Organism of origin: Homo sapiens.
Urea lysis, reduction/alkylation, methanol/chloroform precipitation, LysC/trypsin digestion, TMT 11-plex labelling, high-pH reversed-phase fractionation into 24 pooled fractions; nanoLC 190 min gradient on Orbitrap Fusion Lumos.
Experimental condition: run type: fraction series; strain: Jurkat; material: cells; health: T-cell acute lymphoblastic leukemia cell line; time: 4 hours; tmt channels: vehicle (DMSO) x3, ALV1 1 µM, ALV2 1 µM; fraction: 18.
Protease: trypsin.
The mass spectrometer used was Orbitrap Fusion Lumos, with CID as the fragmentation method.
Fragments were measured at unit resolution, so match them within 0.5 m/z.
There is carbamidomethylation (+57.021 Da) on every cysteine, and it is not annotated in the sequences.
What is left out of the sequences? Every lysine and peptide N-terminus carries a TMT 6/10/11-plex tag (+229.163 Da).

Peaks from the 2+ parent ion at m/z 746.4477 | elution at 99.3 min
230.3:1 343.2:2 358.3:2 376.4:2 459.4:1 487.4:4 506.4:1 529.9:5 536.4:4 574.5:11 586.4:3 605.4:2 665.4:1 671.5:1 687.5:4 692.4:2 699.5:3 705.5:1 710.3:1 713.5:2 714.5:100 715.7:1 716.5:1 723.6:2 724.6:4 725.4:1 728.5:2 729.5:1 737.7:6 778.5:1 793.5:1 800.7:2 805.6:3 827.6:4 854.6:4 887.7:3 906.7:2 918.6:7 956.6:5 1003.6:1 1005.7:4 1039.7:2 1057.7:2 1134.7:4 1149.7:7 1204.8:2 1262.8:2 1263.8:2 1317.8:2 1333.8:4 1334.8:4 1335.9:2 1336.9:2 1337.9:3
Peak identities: y(1) = 376.4, y(3) = 574.5, y(4) = 687.5, y(6) = 887.7, b(4) = 692.4, b(5) = 805.6, b(6) = 918.6, prec-H2O++ = 737.7
Best match: EM[Oxidation]VSLLPTK
Match probability: 90%
Could also be: -
Molecular formula: C61[13C]8H120N12[15N]2O19S
Precursor mass error: +1.6 ppm
Intensity explained: 15%
Protein: KIF-binding protein (KIFBP, Q96EK5)
Location: 602-610
Protein's organism: Homo sapiens
Stretches of unproven order: E1-V3, P7-T8